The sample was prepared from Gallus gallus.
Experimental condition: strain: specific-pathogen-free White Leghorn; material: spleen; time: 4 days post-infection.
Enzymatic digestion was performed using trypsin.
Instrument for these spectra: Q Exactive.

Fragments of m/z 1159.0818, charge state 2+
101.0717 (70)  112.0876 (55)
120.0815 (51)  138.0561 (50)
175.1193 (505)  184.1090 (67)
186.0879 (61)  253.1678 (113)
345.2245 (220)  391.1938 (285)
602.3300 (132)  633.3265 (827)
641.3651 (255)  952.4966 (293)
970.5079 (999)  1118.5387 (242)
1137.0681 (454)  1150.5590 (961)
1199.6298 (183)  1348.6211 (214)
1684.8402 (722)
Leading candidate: IRELESQITELQEDLESER - good, 90%
Modified residues: none
Chemical formula: C96H161N27O39
Error: +2.0 ppm
Backbone bonds with an ion: 6 of 18
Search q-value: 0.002
Ion assignments: 101.0717 -> imm. Q, 112.0876 -> imm. R-NH3, 175.1193 -> y1, 253.1678 -> b2-NH3, 391.1938 -> y3, 633.3265 -> y5, 641.3651 -> b5, 1118.5387 -> y9, 1150.5590 -> parent-NH3^2, 1199.6298 -> b10, 1348.6211 -> y11, 1684.8402 -> b14